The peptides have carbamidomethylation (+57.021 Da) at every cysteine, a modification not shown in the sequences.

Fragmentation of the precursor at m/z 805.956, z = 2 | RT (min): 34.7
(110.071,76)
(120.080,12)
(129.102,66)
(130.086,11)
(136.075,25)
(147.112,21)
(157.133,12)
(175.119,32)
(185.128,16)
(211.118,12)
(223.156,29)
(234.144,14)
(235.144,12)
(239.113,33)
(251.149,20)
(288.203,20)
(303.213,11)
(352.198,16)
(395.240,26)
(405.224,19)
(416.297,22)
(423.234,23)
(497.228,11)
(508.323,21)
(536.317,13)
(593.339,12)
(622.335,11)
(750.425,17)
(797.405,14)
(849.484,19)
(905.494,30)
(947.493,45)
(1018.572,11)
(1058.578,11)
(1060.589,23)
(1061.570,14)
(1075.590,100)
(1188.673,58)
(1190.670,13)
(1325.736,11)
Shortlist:
- ALTHLGICSLEIRK [very strong, 99%]
PTMs: only the fixed ones
Elemental formula: C70H123N21O20S
Calculated mass: 1609.8974 Da
Explained intensity: 67%
Bond coverage: 8 of 13
Observed mass: 1609.897 Da
Residues whose order the peaks leave open: A1-L2, I7-E11
Marked peaks: H immonium (110.071) | y1-H2O (129.102) | y1-NH3 (130.086) | y1 (147.112) | a2 (157.133) | b2 (185.128) | TH-CO internal (211.118) | HL-CO internal (223.156) | TH internal (239.113) | HL internal (251.149) | y2 (303.213) | LTH internal (352.198) | a4 (395.240) | b4-H2O (405.224) | y3 (416.297) | b4 (423.234) | a5 (508.323) | b5 (536.317) | b6 (593.339) | y8 (1018.572) | y9 (1075.590) | y10 (1188.673) | y11 (1325.736)

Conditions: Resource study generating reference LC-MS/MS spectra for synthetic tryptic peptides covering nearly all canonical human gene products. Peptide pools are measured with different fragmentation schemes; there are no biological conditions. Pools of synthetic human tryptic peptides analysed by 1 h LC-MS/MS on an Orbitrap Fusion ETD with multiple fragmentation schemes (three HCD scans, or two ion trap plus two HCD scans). The spectra were recorded with HCD fragmentation. Origin: chemical peptide synthesis.